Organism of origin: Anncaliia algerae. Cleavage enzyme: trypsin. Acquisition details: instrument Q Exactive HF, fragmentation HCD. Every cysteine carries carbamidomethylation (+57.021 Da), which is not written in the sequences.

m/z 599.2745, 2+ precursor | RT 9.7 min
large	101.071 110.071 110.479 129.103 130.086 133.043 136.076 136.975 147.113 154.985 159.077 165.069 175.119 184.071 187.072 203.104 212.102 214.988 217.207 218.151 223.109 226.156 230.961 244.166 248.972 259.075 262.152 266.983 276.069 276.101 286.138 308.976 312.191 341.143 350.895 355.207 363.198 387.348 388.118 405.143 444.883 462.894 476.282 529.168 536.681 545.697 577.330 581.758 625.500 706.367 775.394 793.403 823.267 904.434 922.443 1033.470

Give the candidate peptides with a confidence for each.
* M[Oxidation]QESETLTSR (prob. 99%)

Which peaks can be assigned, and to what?
y1: 175.119
y2: 262.152
y3: 363.198
y4: 476.282
y5: 577.330
y6: 706.367
y7: 793.403
y8: 922.443
b2: 276.101
b3: 405.143
y7-H2O: 775.394
y8-H2O: 904.434
y9-NH3: 1033.470
b2-CH4SO: 212.102
b2-NH3: 259.075
b3-CH4SO: 341.143
b3-NH3: 388.118
immonium Q: 101.071